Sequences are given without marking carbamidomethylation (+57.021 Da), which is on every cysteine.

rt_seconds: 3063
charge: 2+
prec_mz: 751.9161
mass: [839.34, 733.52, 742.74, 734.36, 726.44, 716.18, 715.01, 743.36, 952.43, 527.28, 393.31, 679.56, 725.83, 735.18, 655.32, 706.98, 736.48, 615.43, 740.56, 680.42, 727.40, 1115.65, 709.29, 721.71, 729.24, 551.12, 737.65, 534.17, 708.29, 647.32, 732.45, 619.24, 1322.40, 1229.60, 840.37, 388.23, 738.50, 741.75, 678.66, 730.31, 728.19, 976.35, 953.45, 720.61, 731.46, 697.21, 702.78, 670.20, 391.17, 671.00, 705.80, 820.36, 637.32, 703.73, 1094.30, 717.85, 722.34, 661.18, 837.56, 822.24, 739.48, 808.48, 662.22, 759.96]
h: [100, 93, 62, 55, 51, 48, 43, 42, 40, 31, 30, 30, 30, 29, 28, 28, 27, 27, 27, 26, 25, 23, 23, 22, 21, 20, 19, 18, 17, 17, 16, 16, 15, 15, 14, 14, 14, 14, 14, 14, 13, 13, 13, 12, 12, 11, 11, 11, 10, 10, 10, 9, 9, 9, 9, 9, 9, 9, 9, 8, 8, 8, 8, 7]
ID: CLNYILAQK(+6)PDR(+6)
Confidence: 99%
Also possible: nothing close
Modified residues: a heavy SILAC label on K9 and a heavy SILAC label on R12; Monoisotopic mass: 1501.8114 Da; Precursor mass error: +4.2 ppm; Share of listed intensity explained: 38%; Bonds covered: 8 of 11; Species: Mus musculus; Neutral mass: 1501.818 Da
Assignments:
393.31 y3
527.28 y4
655.32 y5
726.44 y6
839.34 y7
952.43 y8
1115.65 y9
1229.60 y10
615.43 y10(2+)
388.23 b3
551.12 b4
976.35 b8
637.32 y5-H2O
534.17 b4-NH3
647.32 b5-NH3
742.74 precursor-H2O(2+)
727.40 y6 13C
840.37 y7 13C
953.45 y8 13C

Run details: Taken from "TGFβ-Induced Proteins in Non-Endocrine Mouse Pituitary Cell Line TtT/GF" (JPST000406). Source species: Mus musculus. Sample conditions: strain: TtT/GF; material: cultured cells; silac mix: vehicle (light) and SB431542 TGFβ receptor I inhibitor (heavy); fraction: fraction 18. Enzyme: trypsin. Measured on LTQ Orbitrap. MS2 resolution: low (0.5 m/z tolerance).